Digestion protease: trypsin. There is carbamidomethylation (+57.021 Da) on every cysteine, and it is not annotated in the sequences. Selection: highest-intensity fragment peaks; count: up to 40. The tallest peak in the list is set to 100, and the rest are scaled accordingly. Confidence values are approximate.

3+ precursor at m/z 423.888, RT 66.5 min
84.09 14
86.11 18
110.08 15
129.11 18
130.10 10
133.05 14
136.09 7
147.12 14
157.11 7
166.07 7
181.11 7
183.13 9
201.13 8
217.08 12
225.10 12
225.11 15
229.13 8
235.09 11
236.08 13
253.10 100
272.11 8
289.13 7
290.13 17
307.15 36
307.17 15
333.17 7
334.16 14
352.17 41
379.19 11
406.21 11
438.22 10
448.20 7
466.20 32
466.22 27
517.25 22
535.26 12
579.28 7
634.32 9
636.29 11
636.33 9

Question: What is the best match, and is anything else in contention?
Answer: DHVNLGVEVCK
Estimated probability: 99%

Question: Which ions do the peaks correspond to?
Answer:
m/z 225.10: a2
m/z 289.13: y2-H2O
m/z 352.17: b3
m/z 406.21: y3
m/z 466.20: b4
m/z 517.25: y4-H2O
m/z 535.26: y4
m/z 579.28: b5
m/z 634.32: y5

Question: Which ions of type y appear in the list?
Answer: y3, y4 and y5.

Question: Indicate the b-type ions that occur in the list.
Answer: b3, b4 and b5.